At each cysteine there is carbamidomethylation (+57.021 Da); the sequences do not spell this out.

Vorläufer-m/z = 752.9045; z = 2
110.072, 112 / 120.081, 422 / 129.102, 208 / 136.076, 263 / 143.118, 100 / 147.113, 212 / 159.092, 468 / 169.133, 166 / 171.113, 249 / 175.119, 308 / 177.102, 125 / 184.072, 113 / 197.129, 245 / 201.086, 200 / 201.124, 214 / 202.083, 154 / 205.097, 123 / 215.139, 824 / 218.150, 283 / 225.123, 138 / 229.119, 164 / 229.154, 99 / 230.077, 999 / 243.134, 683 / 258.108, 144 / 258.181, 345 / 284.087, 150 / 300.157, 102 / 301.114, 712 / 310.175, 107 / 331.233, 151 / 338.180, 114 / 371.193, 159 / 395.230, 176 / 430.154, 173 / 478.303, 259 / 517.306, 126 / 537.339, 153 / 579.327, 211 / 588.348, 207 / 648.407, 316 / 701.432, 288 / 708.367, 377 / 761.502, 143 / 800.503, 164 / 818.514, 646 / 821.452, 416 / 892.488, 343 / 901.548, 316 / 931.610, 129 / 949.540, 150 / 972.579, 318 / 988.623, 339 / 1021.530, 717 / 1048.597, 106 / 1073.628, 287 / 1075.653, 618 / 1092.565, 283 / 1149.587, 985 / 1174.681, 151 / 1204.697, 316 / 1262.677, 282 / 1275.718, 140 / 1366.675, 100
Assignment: NDAESGLGLGLFIAK
Chance of being right: 99%
Modified residues: none | Mass error: +0.8 ppm | Matched intensity: 36% | Neutral mass: 1503.794 Da
Peaks accounted for: 147.113 -> y1, 218.150 -> y2, 331.233 -> y3, 478.303 -> y4, 648.407 -> y6, 761.502 -> y7, 818.514 -> y8, 931.610 -> y9, 988.623 -> y10, 1075.653 -> y11, 1204.697 -> y12, 1275.718 -> y13, 230.077 -> b2, 301.114 -> b3, 430.154 -> b4, 129.102 -> y1-H2O, 201.124 -> y2-NH3, 284.087 -> b3-NH3, 202.083 -> a2, 120.081 -> F immonium

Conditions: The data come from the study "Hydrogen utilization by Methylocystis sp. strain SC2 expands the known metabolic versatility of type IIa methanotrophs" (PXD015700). organism=Methylocystis hydrogenophila. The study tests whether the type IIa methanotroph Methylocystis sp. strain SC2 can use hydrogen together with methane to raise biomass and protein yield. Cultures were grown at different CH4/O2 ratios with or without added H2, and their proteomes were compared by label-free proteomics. The sample: strain: SC2; material: cells. Digestion was done with trypsin. The experiment used Q Exactive as its mass spectrometer.